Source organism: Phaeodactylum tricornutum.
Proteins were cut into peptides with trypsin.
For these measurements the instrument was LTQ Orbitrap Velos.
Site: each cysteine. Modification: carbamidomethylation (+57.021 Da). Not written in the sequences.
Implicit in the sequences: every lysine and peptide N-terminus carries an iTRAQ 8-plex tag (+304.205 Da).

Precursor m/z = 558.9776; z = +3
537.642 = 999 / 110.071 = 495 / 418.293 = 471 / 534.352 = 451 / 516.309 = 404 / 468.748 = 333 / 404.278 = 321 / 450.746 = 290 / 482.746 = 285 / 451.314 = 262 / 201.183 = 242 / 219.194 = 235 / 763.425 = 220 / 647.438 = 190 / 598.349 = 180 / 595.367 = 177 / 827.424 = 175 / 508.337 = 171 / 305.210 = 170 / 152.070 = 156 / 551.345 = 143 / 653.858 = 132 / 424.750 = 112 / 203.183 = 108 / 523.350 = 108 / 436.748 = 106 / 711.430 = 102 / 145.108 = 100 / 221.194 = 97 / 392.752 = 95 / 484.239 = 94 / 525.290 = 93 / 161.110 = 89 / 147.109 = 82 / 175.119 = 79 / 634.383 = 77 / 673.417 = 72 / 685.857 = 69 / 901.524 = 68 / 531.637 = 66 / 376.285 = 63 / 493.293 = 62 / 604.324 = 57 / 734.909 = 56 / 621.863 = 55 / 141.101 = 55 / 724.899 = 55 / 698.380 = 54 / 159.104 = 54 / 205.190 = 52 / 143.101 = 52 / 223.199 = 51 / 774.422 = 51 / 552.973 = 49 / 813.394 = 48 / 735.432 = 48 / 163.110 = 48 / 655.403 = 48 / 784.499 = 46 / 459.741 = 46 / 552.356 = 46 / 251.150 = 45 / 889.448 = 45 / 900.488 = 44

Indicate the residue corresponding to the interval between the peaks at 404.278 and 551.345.
The separation is 147.067, consistent with phenylalanine (F) at residue mass 147.068.

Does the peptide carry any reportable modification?
Yes, list oxidation on M3 and oxidation on M7.

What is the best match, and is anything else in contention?
VFM[Oxidation]EHLM[Oxidation]K
Match confidence: high, 99%
Not ruled out: n/a

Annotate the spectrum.
110.071: Imm-H
305.210: intact tag
376.285: a1
392.752: y4-CH4SO^2
404.278: b1
424.750: y4^2
451.314: y1
482.746: b5^2
523.350: a2
534.352: y2-CH4SO
537.642: precursor-CH4SO^3
551.345: b2
552.973: precursor-H2O^3
598.349: y2
634.383: b3-CH4SO
647.438: y3-CH4SO
698.380: b3
711.430: y3
763.425: b4-CH4SO
827.424: b4

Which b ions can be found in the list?
b1, b2, b3, b4 and b5.